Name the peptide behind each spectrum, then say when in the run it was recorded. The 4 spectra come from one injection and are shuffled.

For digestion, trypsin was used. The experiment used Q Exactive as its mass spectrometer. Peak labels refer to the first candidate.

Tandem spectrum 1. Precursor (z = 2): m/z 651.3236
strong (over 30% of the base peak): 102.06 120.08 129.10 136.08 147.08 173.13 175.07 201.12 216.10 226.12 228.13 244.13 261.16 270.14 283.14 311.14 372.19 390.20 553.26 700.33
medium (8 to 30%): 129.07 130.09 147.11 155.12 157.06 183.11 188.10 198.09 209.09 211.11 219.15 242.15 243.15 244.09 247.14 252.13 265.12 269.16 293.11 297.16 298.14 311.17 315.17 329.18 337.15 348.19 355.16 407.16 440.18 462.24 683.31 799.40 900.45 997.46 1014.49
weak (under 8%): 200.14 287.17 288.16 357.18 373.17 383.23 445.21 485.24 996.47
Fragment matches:
| m/z | ion |
|---|---|
| 147.11 | y1 +K |
| 261.16 | y2 +N |
| 390.20 | y3 +E |
| 553.26 | y4 +Y |
| 700.33 | y5 +F |
| 799.40 | y6 +V |
| 900.45 | y7 +T |
| 1014.49 | y8 +N |
| 175.07 | b2 +SS |
| 288.16 | b3 +L |
| 129.10 | y1-H2O |
| 130.09 | y1-NH3 |
| 243.15 | y2-H2O |
| 244.13 | y2-NH3 |
| 372.19 | y3-H2O |
| 373.17 | y3-NH3 |
| 683.31 | y5-NH3 |
| 996.47 | y8-H2O |
| 997.46 | y8-NH3 |
| 157.06 | b2-H2O |
| 270.14 | b3-H2O |
| 485.24 | b5-H2O |
| 147.08 | a2 |
| 173.13 | internal SL-CO |
| 183.11 | internal SL-H2O |
| 188.10 | internal NT-CO |
| 198.09 | internal NT-H2O |
| 200.14 | internal LN-CO |
| 201.12 | internal SL |
| 216.10 | internal NT |
| 219.15 | internal VF-CO |
| 228.13 | internal LN |
| 244.09 | internal EN |
| 247.14 | internal VF |
| 265.12 | internal YE-CO |
| 283.14 | internal FY-CO |
| 293.11 | internal YE |
| 297.16 | internal SLN-H2O |
| 311.14 | internal FY |
| 311.17 | internal LNT-H2O |
| 315.17 | internal SLN |
| 329.18 | internal LNT |
| 348.19 | internal TVF |
| 407.16 | internal YEN |
| 440.18 | internal FYE |
| 462.24 | internal NTVF |
| 102.06 | imm(E) |
| 120.08 | imm(F) |
| 136.08 | imm(Y) |
Sequences that fit:
1. SSLNTVFYENK [99%]
Eluted at 22.9 min

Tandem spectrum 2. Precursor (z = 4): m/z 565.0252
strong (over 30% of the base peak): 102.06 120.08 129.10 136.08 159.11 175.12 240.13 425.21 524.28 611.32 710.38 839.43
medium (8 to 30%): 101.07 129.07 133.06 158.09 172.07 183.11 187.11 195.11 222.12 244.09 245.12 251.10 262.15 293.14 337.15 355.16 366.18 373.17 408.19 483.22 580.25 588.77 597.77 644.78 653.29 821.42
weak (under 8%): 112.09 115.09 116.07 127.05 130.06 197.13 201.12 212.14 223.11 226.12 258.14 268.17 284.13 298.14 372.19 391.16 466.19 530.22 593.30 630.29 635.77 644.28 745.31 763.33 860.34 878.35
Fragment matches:
| m/z | ion |
|---|---|
| 175.12 | y1 +R |
| 262.15 | y2 +S |
| 425.21 | y3 +Y |
| 524.28 | y4 +V |
| 611.32 | y5 +S |
| 710.38 | y6 +V |
| 839.43 | y7 +E |
| 258.14 | b2 +EK |
| 373.17 | b3 +D |
| 763.33 | b6 +QFD |
| 878.35 | b7 +D |
| 355.16 | b9^3 +KG |
| 653.29 | b11^2 +NQ |
| 158.09 | y1-NH3 |
| 245.12 | y2-NH3 |
| 408.19 | y3-NH3 |
| 593.30 | y5-H2O |
| 821.42 | y7-H2O |
| 240.13 | b2-H2O |
| 483.22 | b4-H2O |
| 630.29 | b5-H2O |
| 745.31 | b6-H2O |
| 860.34 | b7-H2O |
| 580.25 | b10-H2O^2 |
| 644.28 | b11-H2O^2 |
| 644.78 | b11-NH3^2 |
| 102.06 | a1 |
| 159.11 | internal VS-CO |
| 172.07 | internal GN |
| 187.11 | internal VS |
| 223.11 | internal YS-CO |
| 244.09 | internal DQ |
| 251.10 | internal YS |
| 372.19 | internal KDQ |
| 391.16 | internal DQF |
| 101.07 | imm(Q) |
| 112.09 | imm(R-NH3) |
| 120.08 | imm(F) |
| 136.08 | imm(Y) |
Sequences that fit:
1. EKDQFDDKGNQIEVSVYSR [99%]
Eluted at 20.7 min

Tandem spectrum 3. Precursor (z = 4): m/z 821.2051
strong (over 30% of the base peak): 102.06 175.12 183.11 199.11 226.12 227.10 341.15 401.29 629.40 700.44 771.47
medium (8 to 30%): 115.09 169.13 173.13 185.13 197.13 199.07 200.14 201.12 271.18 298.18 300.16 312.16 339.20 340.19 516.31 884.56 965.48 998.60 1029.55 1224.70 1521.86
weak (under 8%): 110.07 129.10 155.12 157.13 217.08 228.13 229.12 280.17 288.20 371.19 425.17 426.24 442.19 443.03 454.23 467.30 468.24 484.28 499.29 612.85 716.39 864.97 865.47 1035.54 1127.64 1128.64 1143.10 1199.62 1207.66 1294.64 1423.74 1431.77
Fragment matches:
| m/z | ion |
|---|---|
| 175.12 | y1 +R |
| 288.20 | y2 +I |
| 401.29 | y3 +L |
| 516.31 | y4 +D |
| 629.40 | y5 +I |
| 700.44 | y6 +A |
| 771.47 | y7 +A |
| 884.56 | y8 +L |
| 998.60 | y9 +N |
| 1127.64 | y10 +E |
| 1224.70 | y11 +P |
| 612.85 | y11^2 |
| 1521.86 | y14 +PVT |
| 201.12 | b2 +LS |
| 1294.64 | b11 |
| 1029.55 | b18^2 |
| 1199.62 | b21^2 +PEN |
| 271.18 | y2-NH3 |
| 499.29 | y4-NH3 |
| 1207.66 | y11-NH3 |
| 183.11 | b2-H2O |
| 312.16 | b3-H2O |
| 173.13 | a2 |
| 157.13 | internal LA-CO |
| 169.13 | internal PV-CO |
| 185.13 | internal LA |
| 197.13 | internal PV |
| 199.07 | internal SE-H2O |
| 199.11 | internal TP |
| 200.14 | internal NL-CO |
| 217.08 | internal SE |
| 226.12 | internal PQ |
| 227.10 | internal EP |
| 228.13 | internal NL |
| 229.12 | internal ID |
| 280.17 | internal PVT-H2O |
| 298.18 | internal PVT |
| 300.16 | internal AID |
| 339.20 | internal PQL |
| 340.19 | internal PEI |
| 341.15 | internal PEN |
| 371.19 | internal EIQ |
| 442.19 | internal TPEN |
| 454.23 | internal PENL |
| 467.30 | internal KPQL |
| 468.24 | internal PEIQ |
| 102.06 | imm(E) |
| 110.07 | imm(H) |
| 1128.64 | y10 iso1 |
Sequences that fit:
1. LSEPEIQFHNVKPQLPVTPENLAAIDLIR [99%]
Eluted at 28.7 min

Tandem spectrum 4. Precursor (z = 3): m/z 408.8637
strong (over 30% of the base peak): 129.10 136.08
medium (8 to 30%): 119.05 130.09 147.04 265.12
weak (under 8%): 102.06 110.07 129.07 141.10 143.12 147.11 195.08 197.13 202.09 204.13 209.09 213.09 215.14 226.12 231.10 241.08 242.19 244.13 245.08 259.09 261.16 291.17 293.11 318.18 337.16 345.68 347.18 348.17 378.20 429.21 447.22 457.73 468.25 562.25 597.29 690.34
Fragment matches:
| m/z | ion |
|---|---|
| 147.11 | y1 +K |
| 261.16 | y2 +N |
| 318.18 | y3 +G |
| 447.22 | y4 +E |
| 562.25 | y5 +D |
| 690.34 | y6 +K |
| 345.68 | y6^2 |
| 293.11 | b2 +YE |
| 129.10 | y1-H2O |
| 130.09 | y1-NH3 |
| 244.13 | y2-NH3 |
| 429.21 | y4-H2O |
| 337.16 | y6-NH3^2 |
| 457.73 | y8-H2O^2 |
| 265.12 | a2 |
| 231.10 | internal EE-CO |
| 241.08 | internal EE-H2O |
| 242.19 | internal LK |
| 245.08 | internal DE |
| 259.09 | internal EE |
| 102.06 | imm(E) |
| 136.08 | imm(Y) |
Sequences that fit:
1. YEELKDEGNK [99%]
Eluted at 15.2 min